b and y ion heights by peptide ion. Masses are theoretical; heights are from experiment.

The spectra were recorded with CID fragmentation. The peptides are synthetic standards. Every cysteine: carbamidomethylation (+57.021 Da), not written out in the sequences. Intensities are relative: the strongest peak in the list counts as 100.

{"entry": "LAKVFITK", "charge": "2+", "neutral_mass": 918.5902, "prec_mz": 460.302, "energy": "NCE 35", "masses": [147.113, 185.128, 248.160, 313.223, 336.726, 361.245, 368.242, 387.250, 403.760, 412.292, 508.313, 559.360, 607.381, 672.444, 735.476, 773.492, 806.513], "heights": [11, 13, 14, 7, 2, 7, 100, 2, 53, 20, 38, 6, 69, 30, 59, 20, 16], "ann": ["y1", "b2", "y2", "b3", "b6 2+", "y3", "y6 2+", "b7 2+", "y7 2+", "b4", "y4", "b5", "y5", "b6", "y6", "b7", "y7"]}

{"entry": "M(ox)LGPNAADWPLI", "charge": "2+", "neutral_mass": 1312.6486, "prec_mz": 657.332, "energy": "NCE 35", "masses": [245.186, 261.127, 318.148, 342.239, 528.318, 529.244, 600.281, 643.345, 671.318, 714.382, 785.419, 786.345, 972.424, 996.515, 1053.536, 1069.477, 1182.561], "heights": [2, 2, 1, 58, 22, 10, 23, 12, 7, 12, 6, 24, 100, 2, 1, 2, 10], "ann": ["y2", "b2", "b3", "y3", "y4", "b5", "b6", "y5", "b7", "y6", "y7", "b8", "b9", "y9", "y10", "b10", "b11"]}

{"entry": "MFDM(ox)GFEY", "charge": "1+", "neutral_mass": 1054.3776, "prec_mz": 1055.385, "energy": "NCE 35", "masses": [394.143, 541.179, 598.200, 662.249, 745.268, 777.276, 874.311, 924.344], "heights": [4, 10, 10, 7, 44, 18, 100, 3], "ann": ["b3", "b4", "b5", "y5", "b6", "y6", "b7", "y7"]}

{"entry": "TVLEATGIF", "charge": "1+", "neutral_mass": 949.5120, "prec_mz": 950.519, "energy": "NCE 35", "masses": [314.207, 443.250, 508.277, 514.287, 615.335, 637.319, 672.356, 750.403, 785.440], "heights": [1, 1, 3, 4, 5, 3, 23, 5, 100], "ann": ["b3", "b4", "y5", "b5", "b6", "y6", "b7", "y7", "b8"]}

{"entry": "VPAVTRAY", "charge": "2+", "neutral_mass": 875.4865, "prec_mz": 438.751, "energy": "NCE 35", "masses": [197.128, 268.166, 340.690, 348.214, 367.234, 389.216, 409.219, 510.267, 609.336, 680.373, 695.420, 777.425], "heights": [7, 4, 1, 2, 5, 100, 2, 11, 7, 20, 1, 4], "ann": ["b2", "b3", "y6 2+", "b7 2+", "b4", "y7 2+", "y3", "y4", "y5", "y6", "b7", "y7"]}

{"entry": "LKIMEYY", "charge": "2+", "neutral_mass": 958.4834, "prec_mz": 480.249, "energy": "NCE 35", "masses": [182.081, 242.186, 345.145, 355.270, 389.712, 423.707, 474.187, 486.311, 605.228, 615.353, 718.312, 778.417, 846.407], "heights": [62, 49, 72, 16, 24, 4, 1, 31, 21, 56, 80, 100, 9], "ann": ["y1", "b2", "y2", "b3", "b6 2+", "y6 2+", "y3", "b4", "y4", "b5", "y5", "b6", "y6"]}

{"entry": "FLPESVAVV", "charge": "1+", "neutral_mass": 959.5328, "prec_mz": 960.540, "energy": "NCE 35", "masses": [387.260, 487.255, 574.287, 673.356, 700.388, 744.393, 843.461], "heights": [3, 4, 1, 19, 35, 33, 100], "ann": ["y4", "b4", "b5", "b6", "y7", "b7", "b8"]}

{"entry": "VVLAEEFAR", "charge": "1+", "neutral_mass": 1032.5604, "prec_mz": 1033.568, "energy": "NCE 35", "masses": [383.265, 393.224, 512.308, 522.267, 641.350, 651.310, 722.347, 788.419, 835.431, 859.456, 934.499], "heights": [3, 40, 12, 100, 28, 9, 26, 25, 23, 27, 8], "ann": ["b4", "y3", "b5", "y4", "b6", "y5", "y6", "b7", "y7", "b8", "y8"]}

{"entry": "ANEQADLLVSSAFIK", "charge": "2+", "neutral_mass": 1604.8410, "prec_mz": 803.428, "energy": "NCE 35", "masses": [260.197, 315.130, 407.265, 443.188, 478.302, 514.226, 565.334, 582.337, 629.253, 646.366, 652.366, 710.888, 742.337, 751.435, 767.909, 855.421, 864.519, 954.489, 977.603, 1041.521, 1092.630, 1128.553, 1163.667, 1199.590, 1291.726, 1346.659, 1420.768, 1459.743], "heights": [4, 3, 22, 4, 22, 6, 33, 1, 5, 3, 100, 13, 15, 80, 6, 20, 61, 33, 21, 11, 37, 3, 30, 15, 9, 8, 2, 9], "ann": ["y2", "b3", "y3", "b4", "y4", "b5", "y5", "y11 2+", "b6", "y12 2+", "y6", "y13 2+", "b7", "y7", "y14 2+", "b8", "y8", "b9", "y9", "b10", "y10", "b11", "y11", "b12", "y12", "b13", "y13", "b14"]}

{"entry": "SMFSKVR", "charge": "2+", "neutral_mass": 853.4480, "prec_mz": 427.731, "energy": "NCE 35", "masses": [175.119, 219.080, 245.161, 274.187, 318.695, 366.148, 384.215, 402.282, 453.180, 489.314, 581.275, 636.383, 680.344], "heights": [6, 20, 1, 10, 93, 5, 19, 15, 2, 51, 1, 100, 3], "ann": ["y1", "b2", "y4 2+", "y2", "y5 2+", "b3", "y6 2+", "y3", "b4", "y4", "b5", "y5", "b6"]}

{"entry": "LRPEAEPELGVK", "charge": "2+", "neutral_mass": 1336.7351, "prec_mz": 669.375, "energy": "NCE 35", "masses": [246.181, 270.192, 303.203, 397.214, 416.287, 461.735, 496.288, 518.277, 534.782, 545.329, 546.788, 567.325, 596.322, 612.833, 642.382, 696.367, 771.425, 793.420, 842.462, 922.463, 971.504, 1035.547, 1068.557, 1092.568, 1191.637], "heights": [5, 25, 19, 4, 60, 5, 25, 8, 17, 2, 33, 10, 5, 8, 72, 89, 4, 3, 22, 100, 2, 29, 85, 59, 53], "ann": ["y2", "b2", "y3", "b7 2+", "y4", "b8 2+", "b4", "b9 2+", "y10 2+", "y5", "b10 2+", "b5", "b11 2+", "y11 2+", "y6", "b6", "y7", "b7", "y8", "b8", "y9", "b9", "y10", "b10", "b11"]}

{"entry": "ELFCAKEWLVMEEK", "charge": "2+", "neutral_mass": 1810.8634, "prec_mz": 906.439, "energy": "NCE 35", "masses": [276.155, 390.202, 405.198, 532.747, 536.238, 550.233, 589.289, 596.308, 621.270, 631.826, 635.307, 638.823, 704.344, 711.841, 748.391, 749.365, 768.865, 785.376, 833.386, 841.918, 878.408, 934.470, 1063.513, 1064.487, 1177.571, 1191.608, 1262.645, 1276.639, 1407.680, 1422.676, 1536.723, 1569.744, 1665.765], "heights": [11, 9, 11, 5, 66, 3, 2, 2, 9, 4, 42, 3, 3, 44, 32, 17, 2, 100, 3, 48, 23, 58, 85, 47, 24, 62, 51, 42, 18, 24, 21, 9, 11], "ann": ["y2", "b3", "y3", "b8 2+", "y4", "b4", "b9 2+", "y9 2+", "b5", "y10 2+", "y5", "b10 2+", "b11 2+", "y11 2+", "y6", "b6", "b12 2+", "y12 2+", "b13 2+", "y13 2+", "b7", "y7", "y8", "b8", "b9", "y9", "y10", "b10", "b11", "y11", "b12", "y12", "b13"]}